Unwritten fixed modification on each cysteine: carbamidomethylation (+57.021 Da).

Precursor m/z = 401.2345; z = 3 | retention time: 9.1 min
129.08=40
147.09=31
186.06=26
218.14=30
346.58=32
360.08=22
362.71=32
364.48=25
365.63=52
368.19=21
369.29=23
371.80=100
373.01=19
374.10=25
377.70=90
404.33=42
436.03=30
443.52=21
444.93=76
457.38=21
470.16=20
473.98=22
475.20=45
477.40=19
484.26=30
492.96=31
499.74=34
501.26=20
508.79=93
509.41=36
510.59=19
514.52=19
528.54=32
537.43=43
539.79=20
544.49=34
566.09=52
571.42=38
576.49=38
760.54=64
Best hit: ANKKPSTASVAK
Est. probability: 99%
Monoisotopic mass: 1200.6826 Da
Precursor mass error: -0.8 ppm
Explained intensity: 54%
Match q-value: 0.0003
Order not fixed by the main ion series: P5-S6
Fragment annotation: {"508.79": "y10(2+)", "377.70": "y11(3+)", "444.93": "y9(2+)", "760.54": "y8", "566.09": "y11(2+)", "475.20": "y5", "404.33": "y4", "129.08": "y1-18", "576.49": "y6", "528.54": "b11(2+)", "492.96": "b10(2+)", "147.09": "y1", "218.14": "y2", "484.26": "b10-17(2+) or b10-18(2+)", "186.06": "b2", "364.48": "b7(2+)", "457.38": "y5-18", "443.52": "b9(2+)"}

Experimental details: The enzyme used for digestion was trypsin. Fragments were measured at unit resolution, so match them within 0.5 m/z.